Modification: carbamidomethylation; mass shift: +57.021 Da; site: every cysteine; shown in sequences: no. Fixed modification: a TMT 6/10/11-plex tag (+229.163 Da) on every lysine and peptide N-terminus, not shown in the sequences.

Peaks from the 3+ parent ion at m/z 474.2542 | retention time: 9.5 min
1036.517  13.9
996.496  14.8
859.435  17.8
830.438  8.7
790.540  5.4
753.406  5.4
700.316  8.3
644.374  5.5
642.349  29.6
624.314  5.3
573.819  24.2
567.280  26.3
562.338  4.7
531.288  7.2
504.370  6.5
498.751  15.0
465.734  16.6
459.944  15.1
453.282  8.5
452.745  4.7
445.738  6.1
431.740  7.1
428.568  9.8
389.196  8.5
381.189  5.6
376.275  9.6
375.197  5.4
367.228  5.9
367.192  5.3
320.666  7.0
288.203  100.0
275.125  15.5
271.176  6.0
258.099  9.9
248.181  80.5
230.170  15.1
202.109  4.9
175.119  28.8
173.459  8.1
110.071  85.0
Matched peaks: y1 +R 175.119 | y2 +L 288.203 | y4 +QD 531.288 | y5 +I 644.374 | y7 +GE 830.438 | b1 +H 367.228 | b5 2+ 389.196 | b6 2+ +I 445.738 | b8 2+ +QD 567.280 | y2-NH3 271.176 | y9-H2O 1036.517 | H immonium 110.071 | tag ion 230.170
Candidate sequences:
1. HHSGEIQDLR [99%]
Modified residues: only the fixed ones; Elemental formula: C57[13C]4H98N19[15N]O19; Theoretical neutral mass: 1419.7422 Da; Error: -1.0 ppm; Share of listed intensity explained: 47%; Backbone bonds with an ion: 6 of 9; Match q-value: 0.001; Protein's organism: Homo sapiens; Precursor neutral mass: 1419.741 Da

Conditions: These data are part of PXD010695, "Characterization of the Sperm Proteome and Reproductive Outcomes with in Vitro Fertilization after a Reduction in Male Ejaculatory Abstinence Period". Organism: Homo sapiens. Experimental condition: material: sperm from semen; clinical group: normal. Digestion protease: trypsin. Acquisition: HCD on Orbitrap Fusion.